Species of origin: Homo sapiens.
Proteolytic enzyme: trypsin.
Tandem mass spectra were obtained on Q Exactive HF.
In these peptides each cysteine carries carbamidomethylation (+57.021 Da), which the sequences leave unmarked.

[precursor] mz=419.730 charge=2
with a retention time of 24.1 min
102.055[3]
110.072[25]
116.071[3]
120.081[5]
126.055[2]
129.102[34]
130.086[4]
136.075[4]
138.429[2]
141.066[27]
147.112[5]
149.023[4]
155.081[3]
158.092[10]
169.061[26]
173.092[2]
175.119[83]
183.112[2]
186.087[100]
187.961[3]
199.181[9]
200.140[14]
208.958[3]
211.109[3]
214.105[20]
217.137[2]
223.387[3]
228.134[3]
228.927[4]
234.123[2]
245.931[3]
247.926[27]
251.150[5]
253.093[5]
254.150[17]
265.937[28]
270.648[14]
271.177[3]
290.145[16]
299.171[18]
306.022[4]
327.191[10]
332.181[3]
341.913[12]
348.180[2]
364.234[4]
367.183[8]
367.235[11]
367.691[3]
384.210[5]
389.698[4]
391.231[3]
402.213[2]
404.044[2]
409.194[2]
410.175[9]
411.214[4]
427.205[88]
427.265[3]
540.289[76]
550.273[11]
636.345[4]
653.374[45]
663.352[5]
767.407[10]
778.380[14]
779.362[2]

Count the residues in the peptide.
Peptide length = 7 residues.

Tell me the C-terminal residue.
It is arginine (R).

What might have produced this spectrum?
ANLLHDR (confidence 99%)

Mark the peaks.
110.072 → imm(H)
158.092 → a2
169.061 → b2-NH3
175.119 → y1
186.087 → b2
200.140 → internal NL-CO
228.134 → internal NL
251.150 → internal LH
253.093 → internal HD
270.648 → y4^2+
271.177 → a3
290.145 → y2
299.171 → b3
327.191 → y5^2+
364.234 → internal LLH
384.210 → y6^2+
409.194 → y3-H2O
410.175 → y3-NH3
411.214 → p-NH3^2+
427.205 → y3
540.289 → y4
636.345 → y5-NH3
653.374 → y5
767.407 → y6

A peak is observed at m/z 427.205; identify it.
The signal at m/z 427.205 corresponds to y3, namely the last 3 residues (HDR), charge 1+.

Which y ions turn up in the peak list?
y1, y2, y3, y4, y5 and y6.

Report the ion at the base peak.
m/z 186.087 is due to b2, that is, the first 2 residues (AN), charge 1+.